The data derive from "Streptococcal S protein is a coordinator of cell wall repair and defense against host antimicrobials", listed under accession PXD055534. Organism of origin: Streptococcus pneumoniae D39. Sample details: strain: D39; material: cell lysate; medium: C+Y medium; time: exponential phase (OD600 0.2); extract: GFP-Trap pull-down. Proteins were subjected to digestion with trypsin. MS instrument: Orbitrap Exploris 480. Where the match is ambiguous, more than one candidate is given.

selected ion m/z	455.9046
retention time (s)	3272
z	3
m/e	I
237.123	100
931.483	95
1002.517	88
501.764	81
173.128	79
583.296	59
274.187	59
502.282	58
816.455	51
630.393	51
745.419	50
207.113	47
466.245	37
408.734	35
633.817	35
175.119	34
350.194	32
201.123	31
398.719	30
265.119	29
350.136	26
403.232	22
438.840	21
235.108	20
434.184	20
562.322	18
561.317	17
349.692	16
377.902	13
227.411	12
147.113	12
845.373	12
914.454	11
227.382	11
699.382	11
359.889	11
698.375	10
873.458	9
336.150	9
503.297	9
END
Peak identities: 175.119 [y1 +R]; 274.187 [y2 +V]; 403.232 [y3 +E]; 630.393 [y5 +KV]; 745.419 [y6 +D]; 816.455 [y7 +A]; 408.734 [y7²⁺]; 931.483 [y8 +D]; 466.245 [y8²⁺]; 1002.517 [y9 +A]; 501.764 [y9²⁺]; 583.296 [y10²⁺ +Y]; 633.817 [y11²⁺ +T]; 201.123 [b2 +VT]; 914.454 [y8-NH3]; 173.128 [a2]; 207.113 [YA-CO internal]; 235.108 [YA internal]; 237.123 [TY-CO internal]; 265.119 [TY internal]; 350.136 [YAD internal]
ID: VTYADADKVEVR
Certainty: almost certain
Precursor mass error: -1.2 ppm; Intensity explained: 76%; Bond coverage: 10 of 11; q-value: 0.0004; Protein: DNA-directed RNA polymerase subunit beta (rpoB, Q04IK6); Organism: Streptococcus pneumoniae; Observed mass: 1364.692 Da